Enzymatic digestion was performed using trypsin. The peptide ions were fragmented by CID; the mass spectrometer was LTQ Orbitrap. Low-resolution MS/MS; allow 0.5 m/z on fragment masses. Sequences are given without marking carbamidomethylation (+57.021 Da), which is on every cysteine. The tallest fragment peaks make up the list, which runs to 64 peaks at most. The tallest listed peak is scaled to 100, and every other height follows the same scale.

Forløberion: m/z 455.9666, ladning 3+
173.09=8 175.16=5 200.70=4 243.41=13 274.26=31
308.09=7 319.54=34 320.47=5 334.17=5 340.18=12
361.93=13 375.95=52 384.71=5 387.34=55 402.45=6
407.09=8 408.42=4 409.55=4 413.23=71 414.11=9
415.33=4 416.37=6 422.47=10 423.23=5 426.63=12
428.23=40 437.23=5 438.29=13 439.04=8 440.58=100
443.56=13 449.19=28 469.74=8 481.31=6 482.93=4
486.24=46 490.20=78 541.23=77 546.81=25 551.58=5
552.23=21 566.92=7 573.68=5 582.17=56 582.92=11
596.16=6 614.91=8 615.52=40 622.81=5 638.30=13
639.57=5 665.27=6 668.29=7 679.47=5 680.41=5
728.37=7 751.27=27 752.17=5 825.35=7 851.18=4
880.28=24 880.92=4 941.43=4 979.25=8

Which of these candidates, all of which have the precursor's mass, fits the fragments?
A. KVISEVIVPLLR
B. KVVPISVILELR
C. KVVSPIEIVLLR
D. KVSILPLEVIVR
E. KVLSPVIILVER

KVSILPLEVIVR, candidate D. Matches (b and y ions) = 6 for A, 4 for B, 6 for C, 23 for D and 4 for E.

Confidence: 99%
Annotation:
- y(1) +R, 175.16
- y(2) +V, 274.26
- y(3) +I, 387.34
- y(4) +V, 486.24
- y(5) +E, 615.52
- y(6) +L, 728.37
- y(7) +P, 825.35
- y(7)++, 413.23
- y(8)++ +L, 469.74
- b(4), 428.23
- b(5) +L, 541.23
- b(6) +P, 638.30
- b(6)++, 319.54
- b(7) +L, 751.27
- b(7)++, 375.95
- b(8) +E, 880.28
- b(8)++, 440.58
- b(9)++ +V, 490.20
- b(10)++ +I, 546.81
- b(7) iso1, 752.17